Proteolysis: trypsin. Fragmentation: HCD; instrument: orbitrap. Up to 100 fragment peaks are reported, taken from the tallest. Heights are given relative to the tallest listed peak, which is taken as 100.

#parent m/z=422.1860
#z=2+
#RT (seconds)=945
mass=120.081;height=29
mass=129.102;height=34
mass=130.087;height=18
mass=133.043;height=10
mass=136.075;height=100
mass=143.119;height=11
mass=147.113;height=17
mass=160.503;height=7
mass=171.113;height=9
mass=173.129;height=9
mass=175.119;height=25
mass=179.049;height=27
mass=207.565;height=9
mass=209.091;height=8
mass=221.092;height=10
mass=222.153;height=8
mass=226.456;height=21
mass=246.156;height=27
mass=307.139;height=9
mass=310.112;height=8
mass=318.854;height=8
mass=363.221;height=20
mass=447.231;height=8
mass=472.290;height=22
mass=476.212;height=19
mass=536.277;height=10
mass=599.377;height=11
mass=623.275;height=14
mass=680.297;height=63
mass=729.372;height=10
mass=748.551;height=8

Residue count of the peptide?
Peptide length = 7 residues.

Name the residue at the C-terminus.
Arginine, written R.

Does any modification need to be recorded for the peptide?
No, none to report.

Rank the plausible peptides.
YGFDDAR
ID confidence: confident
Next best: nothing close

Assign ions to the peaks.
175.119 = y1 | 246.156 = y2 | 476.212 = y4 | 623.275 = y5 | 680.297 = y6 | 221.092 = b2 | 120.081 = Imm-F | 136.075 = Imm-Y

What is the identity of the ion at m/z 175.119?
m/z 175.119 is identified as y1, representing the last residue (R), charge 1+.